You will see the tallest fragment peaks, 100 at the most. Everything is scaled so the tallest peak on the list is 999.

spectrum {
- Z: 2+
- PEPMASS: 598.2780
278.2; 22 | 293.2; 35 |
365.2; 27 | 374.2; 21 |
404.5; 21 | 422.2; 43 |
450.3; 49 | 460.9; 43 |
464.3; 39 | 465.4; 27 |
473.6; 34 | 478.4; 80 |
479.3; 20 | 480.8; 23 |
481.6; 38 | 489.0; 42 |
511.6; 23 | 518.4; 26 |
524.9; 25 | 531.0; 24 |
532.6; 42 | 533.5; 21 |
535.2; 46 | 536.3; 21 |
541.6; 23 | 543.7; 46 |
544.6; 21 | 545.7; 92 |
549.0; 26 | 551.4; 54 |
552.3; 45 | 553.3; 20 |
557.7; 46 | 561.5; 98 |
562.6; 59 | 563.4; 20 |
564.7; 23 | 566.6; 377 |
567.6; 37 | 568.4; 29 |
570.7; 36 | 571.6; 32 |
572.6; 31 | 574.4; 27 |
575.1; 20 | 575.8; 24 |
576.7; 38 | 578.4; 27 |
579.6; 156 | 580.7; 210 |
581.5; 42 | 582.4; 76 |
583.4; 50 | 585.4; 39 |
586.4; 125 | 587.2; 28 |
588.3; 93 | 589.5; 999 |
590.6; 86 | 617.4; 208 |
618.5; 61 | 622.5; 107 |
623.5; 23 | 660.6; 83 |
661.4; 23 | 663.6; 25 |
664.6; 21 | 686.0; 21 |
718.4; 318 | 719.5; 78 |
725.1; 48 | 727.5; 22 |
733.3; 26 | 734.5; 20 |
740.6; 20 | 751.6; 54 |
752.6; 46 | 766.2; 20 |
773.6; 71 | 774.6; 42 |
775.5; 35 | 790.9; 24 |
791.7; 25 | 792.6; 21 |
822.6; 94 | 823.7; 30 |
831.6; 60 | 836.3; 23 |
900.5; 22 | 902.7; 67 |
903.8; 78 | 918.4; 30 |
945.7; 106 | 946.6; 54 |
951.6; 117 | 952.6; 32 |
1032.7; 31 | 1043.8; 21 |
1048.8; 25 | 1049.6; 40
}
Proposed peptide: YSNLTPDEEK
Certainty: very strong
Could also be: n/a
Calculated monoisotopic mass: 1194.5404 Da
Intensity explained: 38%
Backbone bonds with an ion: 5 of 9
Species: Selaginella moellendorffii
Observed mass: 1194.541 Da
Peak identities: [(365.2, "b3"), (450.3, "a4"), (478.4, "b4"), (479.3, "b4 13C"), (561.5, "b5-H2O"), (579.6, "b5"), (589.5, "parent-H2O(2+)"), (617.4, "y5"), (618.5, "y5 13C"), (718.4, "y6"), (719.5, "y6 13C"), (831.6, "y7"), (945.7, "y8"), (946.6, "y8 13C"), (1049.6, "b9")]

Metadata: Sample species: Selaginella moellendorffii. Sample details: run type: fraction series; material: green tissue; extract: native protein extract, size exclusion chromatography; fraction: SEC fraction 26. Protease: trypsin. For these measurements the instrument was Orbitrap Fusion Lumos. Fragment masses are of low resolution, good to about 0.5 m/z.